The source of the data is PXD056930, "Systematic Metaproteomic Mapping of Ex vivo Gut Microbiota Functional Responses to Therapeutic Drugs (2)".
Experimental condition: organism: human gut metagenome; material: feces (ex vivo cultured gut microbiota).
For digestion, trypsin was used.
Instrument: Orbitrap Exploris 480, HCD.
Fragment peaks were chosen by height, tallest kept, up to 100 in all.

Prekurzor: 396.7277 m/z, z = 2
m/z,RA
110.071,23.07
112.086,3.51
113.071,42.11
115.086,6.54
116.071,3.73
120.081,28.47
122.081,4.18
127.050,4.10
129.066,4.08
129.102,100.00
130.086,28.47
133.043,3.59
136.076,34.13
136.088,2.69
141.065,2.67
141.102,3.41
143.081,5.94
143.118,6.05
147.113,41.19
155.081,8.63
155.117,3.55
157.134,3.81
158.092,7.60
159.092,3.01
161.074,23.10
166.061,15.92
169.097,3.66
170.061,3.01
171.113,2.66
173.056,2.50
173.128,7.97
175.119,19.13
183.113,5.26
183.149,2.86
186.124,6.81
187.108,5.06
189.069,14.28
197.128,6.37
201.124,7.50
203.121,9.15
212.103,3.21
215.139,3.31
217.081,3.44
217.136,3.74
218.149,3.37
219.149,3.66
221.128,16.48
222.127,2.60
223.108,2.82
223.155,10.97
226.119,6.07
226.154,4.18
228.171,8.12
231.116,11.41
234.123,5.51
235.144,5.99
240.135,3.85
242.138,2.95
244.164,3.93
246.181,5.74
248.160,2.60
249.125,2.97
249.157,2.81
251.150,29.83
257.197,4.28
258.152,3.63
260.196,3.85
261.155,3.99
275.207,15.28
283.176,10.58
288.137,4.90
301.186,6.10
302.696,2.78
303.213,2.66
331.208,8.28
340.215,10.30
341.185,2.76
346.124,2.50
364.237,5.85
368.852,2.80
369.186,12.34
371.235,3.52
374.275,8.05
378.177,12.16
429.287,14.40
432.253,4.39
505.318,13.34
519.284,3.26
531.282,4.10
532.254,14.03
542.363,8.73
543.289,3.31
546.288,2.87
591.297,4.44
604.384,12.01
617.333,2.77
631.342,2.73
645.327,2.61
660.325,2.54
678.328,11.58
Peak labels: 129.10 (y1-H2O), 130.09 (y1-NH3), 147.11 (y1), 161.07 (a2), 189.07 (b2), 257.20 (y2-H2O), 275.21 (y2), 288.14 (b3), 302.70 (y5++), 374.28 (y3), 505.32 (y4), 604.38 (y5)
Call: GMVMVKK
How sure: 0.95
Alternative assignments: n/a
Molecular formula: C34H65N9O8S2 | Monoisotopic mass: 791.4398 Da | Share of listed intensity explained: 30% | Observed mass: 791.441 Da | Stretches of unproven order: G1-M2